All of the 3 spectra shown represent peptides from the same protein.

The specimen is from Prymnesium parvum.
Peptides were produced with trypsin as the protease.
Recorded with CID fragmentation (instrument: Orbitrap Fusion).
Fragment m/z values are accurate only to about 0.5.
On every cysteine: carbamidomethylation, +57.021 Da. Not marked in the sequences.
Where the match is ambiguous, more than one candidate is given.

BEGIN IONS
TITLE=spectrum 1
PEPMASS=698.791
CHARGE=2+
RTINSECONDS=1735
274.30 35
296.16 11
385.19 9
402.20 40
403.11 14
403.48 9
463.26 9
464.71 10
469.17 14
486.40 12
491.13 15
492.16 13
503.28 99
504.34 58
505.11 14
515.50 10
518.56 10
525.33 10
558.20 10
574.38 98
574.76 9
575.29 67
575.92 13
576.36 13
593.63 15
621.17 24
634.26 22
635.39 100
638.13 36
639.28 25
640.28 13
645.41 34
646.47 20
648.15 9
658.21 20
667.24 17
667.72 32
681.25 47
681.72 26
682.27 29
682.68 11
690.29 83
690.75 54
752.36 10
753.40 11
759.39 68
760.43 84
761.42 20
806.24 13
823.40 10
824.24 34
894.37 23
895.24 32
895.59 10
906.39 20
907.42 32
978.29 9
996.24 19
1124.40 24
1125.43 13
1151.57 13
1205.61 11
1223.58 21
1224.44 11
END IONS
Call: MDDEM[Oxidation]GGAATQVR
Match confidence: very strong
Peak identities: 274.30 [y2]; 402.20 [y3]; 503.28 [y4]; 574.38 [y5]; 645.41 [y6]; 759.39 [y8]; 906.39 [y9]; 518.56 [y10^2]; 575.92 [y11^2]; 491.13 [b4]; 638.13 [b5]; 752.36 [b7]; 823.40 [b8]; 894.37 [b9]; 385.19 [y3-NH3]; 463.26 [a4]; 667.24 [a6]; 690.75 [precursor-NH3^2]; 403.11 [y3 M+1]

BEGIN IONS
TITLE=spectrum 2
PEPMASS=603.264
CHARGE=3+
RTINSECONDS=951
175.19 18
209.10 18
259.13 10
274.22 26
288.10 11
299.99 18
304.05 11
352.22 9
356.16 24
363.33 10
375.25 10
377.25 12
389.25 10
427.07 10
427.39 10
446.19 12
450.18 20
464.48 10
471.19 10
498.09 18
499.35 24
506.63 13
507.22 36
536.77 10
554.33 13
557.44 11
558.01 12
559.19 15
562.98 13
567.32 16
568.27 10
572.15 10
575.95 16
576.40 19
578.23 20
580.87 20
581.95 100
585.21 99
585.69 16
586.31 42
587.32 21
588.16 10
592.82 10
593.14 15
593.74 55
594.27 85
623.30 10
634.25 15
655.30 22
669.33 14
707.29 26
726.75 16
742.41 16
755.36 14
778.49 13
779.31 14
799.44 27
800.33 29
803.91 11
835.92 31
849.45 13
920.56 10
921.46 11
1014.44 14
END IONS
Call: HAM[Oxidation]DYCSQGSRPPGTK
Match confidence: very strong
Peak identities: 499.35 [y5]; 742.41 [y7]; 799.44 [y8]; 464.48 [y9^2]; 1014.44 [y10]; 669.33 [y12^2]; 726.75 [y13^2]; 800.33 [y14^2]; 835.92 [y15^2]; 209.10 [b2]; 356.16 [b3]; 471.19 [b4]; 634.25 [b5]; 655.30 [y6 or b11^2]

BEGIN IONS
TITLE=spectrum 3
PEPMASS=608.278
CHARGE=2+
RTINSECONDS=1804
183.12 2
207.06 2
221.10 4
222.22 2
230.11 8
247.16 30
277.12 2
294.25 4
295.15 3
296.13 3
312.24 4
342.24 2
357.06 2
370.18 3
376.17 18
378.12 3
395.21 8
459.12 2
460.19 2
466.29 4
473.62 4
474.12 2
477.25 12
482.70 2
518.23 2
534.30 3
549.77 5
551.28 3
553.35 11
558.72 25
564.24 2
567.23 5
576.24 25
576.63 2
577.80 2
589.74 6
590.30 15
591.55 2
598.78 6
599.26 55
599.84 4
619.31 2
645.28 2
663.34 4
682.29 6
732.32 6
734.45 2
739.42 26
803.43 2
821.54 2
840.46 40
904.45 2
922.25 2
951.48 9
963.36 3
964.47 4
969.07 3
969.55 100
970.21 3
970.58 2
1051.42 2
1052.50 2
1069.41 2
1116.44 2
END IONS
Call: VM[Oxidation]ETGESATFK
Match confidence: very strong
Peak identities: 294.25 [y2]; 395.21 [y3]; 466.29 [y4]; 553.35 [y5]; 682.29 [y6]; 739.42 [y7]; 840.46 [y8]; 969.55 [y9]; 558.72 [y10^2]; 247.16 [b2]; 376.17 [b3]; 477.25 [b4]; 534.30 [b5]; 663.34 [b6]; 1069.41 [b10]; 951.48 [y9-H2O]; 230.11 [b2-NH3]; 645.28 [b6-H2O]; 732.32 [b7-H2O]; 803.43 [b8-H2O]; 904.45 [b9-H2O]; 1051.42 [b10-H2O]; 599.26 [precursor-H2O^2]

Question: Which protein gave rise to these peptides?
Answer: HP domain-containing protein (AB1Y20_017897, A0AB34JQ23).

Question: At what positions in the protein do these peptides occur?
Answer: HAMDYCSQGSRPPGTK (318-333), VMETGESATFK (337-347), MDDEMGGAATQVR (475-487).

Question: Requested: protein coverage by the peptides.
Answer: Coverage by residue: 40 of 837 (5%).